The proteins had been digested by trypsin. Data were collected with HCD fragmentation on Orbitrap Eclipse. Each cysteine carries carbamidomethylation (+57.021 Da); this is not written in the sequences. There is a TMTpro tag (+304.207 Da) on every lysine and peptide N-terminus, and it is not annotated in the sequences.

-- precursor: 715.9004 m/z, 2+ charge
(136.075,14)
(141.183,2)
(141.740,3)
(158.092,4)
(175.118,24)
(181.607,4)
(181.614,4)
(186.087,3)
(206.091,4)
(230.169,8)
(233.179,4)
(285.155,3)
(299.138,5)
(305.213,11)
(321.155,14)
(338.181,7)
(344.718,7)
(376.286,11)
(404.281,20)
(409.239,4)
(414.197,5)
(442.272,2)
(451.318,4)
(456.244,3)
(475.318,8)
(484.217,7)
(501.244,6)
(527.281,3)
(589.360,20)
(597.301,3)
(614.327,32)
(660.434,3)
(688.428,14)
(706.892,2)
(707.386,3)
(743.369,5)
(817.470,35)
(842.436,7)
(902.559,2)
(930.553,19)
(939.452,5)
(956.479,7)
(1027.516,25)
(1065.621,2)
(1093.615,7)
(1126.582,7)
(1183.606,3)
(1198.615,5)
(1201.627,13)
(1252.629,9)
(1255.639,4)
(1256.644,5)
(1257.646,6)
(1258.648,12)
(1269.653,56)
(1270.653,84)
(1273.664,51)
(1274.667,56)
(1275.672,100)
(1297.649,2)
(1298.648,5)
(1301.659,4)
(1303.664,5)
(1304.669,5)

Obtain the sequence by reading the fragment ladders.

The 2+ precursor at m/z 715.9004 corresponds to a neutral mass of 1429.786 Da.

Start at 19.018 (water plus a proton) and follow the y series from the C-terminus:
y1 175.118: +156.100 = R
y2 338.181: +163.063 = Y
y3 501.244: +163.063 = Y
y4 614.327: +113.083 = L/I
y5 743.369: +129.042 = E
y6 842.436: +99.067 = V
y7 956.479: +114.043 = N
y8 1027.516: +71.037 = A
MH+ - last y ion: 403.28 = V with the terminal +304.21

In the b series, reading runs from the N-terminus and begins at a proton (1.007):
b1 404.281: +403.274 = V with the terminal +304.21
b2 475.318: +71.037 = A
b3 589.360: +114.042 = N
b4 688.428: +99.068 = V
b5 817.470: +129.042 = E
b6 930.553: +113.083 = L/I
b7 1093.615: +163.062 = Y
Last b -> MH+ - H2O (whole peptide): 319.17 = a gap that could be R + Y

Match: VANVELYYR, calculated mass 1429.789 Da. The mass differences alone cannot distinguish L from I.

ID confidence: high
Fragment assignments:
m/z 136.08: immonium Y
m/z 158.09: y(1)-NH3+
m/z 175.12: y(1)+
m/z 285.16: int(ANV)
m/z 305.21: cleaved tag
m/z 321.16: y(2)-NH3+
m/z 338.18: y(2)+
m/z 376.29: a(1)+
m/z 404.28: b(1)+
m/z 414.20: int(ANVE)
m/z 456.24: int(NVEL)
m/z 475.32: b(2)+
m/z 484.22: y(3)-NH3+
m/z 501.24: y(3)+
m/z 589.36: b(3)+
m/z 597.30: y(4)-NH3+
m/z 614.33: y(4)+
m/z 660.43: a(4)+
m/z 688.43: b(4)+
m/z 706.89: p-H2O++
m/z 707.39: p-NH3++
m/z 743.37: y(5)+
m/z 817.47: b(5)+
m/z 842.44: y(6)+
m/z 902.56: a(6)+
m/z 930.55: b(6)+
m/z 939.45: y(7)-NH3+
m/z 956.48: y(7)+
m/z 1027.52: y(8)+
m/z 1065.62: a(7)+
m/z 1093.62: b(7)+